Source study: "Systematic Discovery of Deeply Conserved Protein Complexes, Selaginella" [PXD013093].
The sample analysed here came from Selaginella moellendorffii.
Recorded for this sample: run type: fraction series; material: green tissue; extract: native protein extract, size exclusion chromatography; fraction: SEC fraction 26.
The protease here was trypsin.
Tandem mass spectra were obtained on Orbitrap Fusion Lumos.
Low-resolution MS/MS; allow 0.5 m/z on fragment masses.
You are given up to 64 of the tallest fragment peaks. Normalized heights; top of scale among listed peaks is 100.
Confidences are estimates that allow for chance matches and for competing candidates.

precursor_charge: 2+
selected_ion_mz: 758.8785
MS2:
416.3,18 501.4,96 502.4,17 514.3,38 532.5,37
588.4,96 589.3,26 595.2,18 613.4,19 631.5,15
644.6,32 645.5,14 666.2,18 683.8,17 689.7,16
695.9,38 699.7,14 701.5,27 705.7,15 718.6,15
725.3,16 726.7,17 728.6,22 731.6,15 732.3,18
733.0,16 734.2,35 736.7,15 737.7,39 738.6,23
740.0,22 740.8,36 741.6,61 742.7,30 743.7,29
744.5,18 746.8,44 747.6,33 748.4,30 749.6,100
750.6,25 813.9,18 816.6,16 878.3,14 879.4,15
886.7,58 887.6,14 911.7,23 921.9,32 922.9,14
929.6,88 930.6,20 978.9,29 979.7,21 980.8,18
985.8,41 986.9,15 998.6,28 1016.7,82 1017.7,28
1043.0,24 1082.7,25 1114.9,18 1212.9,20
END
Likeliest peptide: SVDTEVGQLSPQEK
How sure: 0.99
Theoretical neutral mass: 1515.7417 Da
Error: +0.5 ppm
Explained intensity: 49%
Bond coverage: 7 of 13
Neutral mass: 1515.742 Da
Order not fixed by the main ion series: S1-V2, D3-T4, G7-Q8, P11-K14
What each peak is:
y4	501.4
y4 isotope	502.4
b5-H2O	514.3
b5	532.5
y5	588.4
y5 isotope	589.3
b6-H2O	613.4
b6	631.5
y12++	666.2
y6	701.5
parent-H2O++	749.6
b8	816.6
y8	886.7
y8 isotope	887.6
b9-H2O	911.7
b9	929.6
b9 isotope	930.6
y9	985.8
y9 isotope	986.9
b10-H2O	998.6
b10	1016.7
b10 isotope	1017.7
y10	1114.9